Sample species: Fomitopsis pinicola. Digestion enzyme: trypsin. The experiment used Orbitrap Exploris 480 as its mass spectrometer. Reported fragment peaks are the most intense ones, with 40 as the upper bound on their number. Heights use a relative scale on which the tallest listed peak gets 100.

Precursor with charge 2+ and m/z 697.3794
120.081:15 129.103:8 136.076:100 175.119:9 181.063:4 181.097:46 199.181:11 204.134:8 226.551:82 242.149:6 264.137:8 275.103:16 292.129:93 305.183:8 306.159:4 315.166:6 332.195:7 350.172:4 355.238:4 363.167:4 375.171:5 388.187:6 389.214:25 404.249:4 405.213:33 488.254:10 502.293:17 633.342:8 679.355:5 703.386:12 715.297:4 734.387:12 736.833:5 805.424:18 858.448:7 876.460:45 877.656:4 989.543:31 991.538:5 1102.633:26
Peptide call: YQLIAATMLGQGK 0.99
Molecular formula: C62H104N16O18S
Theoretical neutral mass: 1392.7435 Da
Error: +0.5 ppm
Matched intensity: 65%
Bonds covered: 9 of 12
Measured neutral mass: 1392.744 Da
Order not shown by the fragments: Y1-Q2, M8-L9, G12-K13
Identified fragments: 129.103 = y1-H2O; 136.076 = imm(Y); 204.134 = y2; 242.149 = internal QL; 264.137 = a2; 275.103 = b2-NH3; 292.129 = b2; 315.166 = y3-NH3; 332.195 = y3; 375.171 = internal AATM; 388.187 = b3-NH3; 389.214 = y4; 405.213 = b3; 633.342 = y6; 734.387 = y7; 805.424 = y8; 858.448 = y9-H2O; 876.460 = y9; 989.543 = y10; 1102.633 = y11